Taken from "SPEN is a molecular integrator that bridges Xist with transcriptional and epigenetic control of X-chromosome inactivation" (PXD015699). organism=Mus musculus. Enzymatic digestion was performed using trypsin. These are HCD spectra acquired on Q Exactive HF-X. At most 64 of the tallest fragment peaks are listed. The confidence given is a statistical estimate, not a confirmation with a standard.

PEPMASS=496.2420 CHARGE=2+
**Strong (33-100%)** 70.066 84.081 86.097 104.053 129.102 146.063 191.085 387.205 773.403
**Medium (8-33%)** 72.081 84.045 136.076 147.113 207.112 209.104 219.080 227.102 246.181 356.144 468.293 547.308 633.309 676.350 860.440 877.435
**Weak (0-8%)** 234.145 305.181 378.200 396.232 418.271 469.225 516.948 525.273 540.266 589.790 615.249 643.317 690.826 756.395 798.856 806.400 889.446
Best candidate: MSPEELASK
ID confidence: firm
Molecular formula: C41H70N10O16S; Theoretical neutral mass: 990.4692 Da; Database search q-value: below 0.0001; From protein: PHD finger protein 3 (Phf3, B2RQG2); Residues: 992-1000; Organism: Mus musculus; Precursor neutral mass: 990.469 Da; Order taken from the database: E5-L6
Ion assignments: 147.11 = y1, 234.15 = y2, 305.18 = y3, 547.31 = y5, 676.35 = y6, 773.40 = y7, 387.21 = y7++, 860.44 = y8, 219.08 = b2, 129.10 = y1-H2O, 378.20 = y7-H2O++, 191.09 = a2, 227.10 = internal PE, 356.14 = internal PEE, 540.27 = internal PEELA, 70.07 = Imm-P, 84.05 = Imm-E-H2O, 84.08 = Imm-K-NH3, 86.10 = Imm-L/I, 104.05 = Imm-M